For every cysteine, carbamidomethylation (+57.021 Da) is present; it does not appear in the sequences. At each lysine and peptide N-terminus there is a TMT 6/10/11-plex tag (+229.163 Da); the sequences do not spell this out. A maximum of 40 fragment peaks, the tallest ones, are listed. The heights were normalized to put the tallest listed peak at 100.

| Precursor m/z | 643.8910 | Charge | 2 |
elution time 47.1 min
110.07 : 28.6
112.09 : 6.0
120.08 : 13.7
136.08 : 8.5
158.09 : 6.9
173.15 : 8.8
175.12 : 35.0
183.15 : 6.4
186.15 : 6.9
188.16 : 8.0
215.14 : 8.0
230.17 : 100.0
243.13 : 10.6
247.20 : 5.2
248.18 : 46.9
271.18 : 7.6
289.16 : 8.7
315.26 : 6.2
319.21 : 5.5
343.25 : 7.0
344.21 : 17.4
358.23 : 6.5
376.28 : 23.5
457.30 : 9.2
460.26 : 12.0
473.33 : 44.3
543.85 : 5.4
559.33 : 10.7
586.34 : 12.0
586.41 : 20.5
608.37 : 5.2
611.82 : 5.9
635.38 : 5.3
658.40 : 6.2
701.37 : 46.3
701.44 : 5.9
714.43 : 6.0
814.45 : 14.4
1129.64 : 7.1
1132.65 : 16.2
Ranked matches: {"NLEDLPK": 0.99}
Chemical formula: C52[13C]8H101N11[15N]2O17; Calculated monoisotopic mass: 1285.7647 Da; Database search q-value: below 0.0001; Neutral mass: 1285.767 Da
Peaks accounted for:
230.17 → tag ion
701.37 → b4
473.33 → y2
376.28 → y1
586.41 → y3
344.21 → b1
814.45 → b5
586.34 → b3
457.30 → b2
701.44 → y4
635.38 → parent-NH3++

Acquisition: Organism: Synechococcus elongatus PCC 7942 = FACHB-805. Peptides were generated by digestion with trypsin.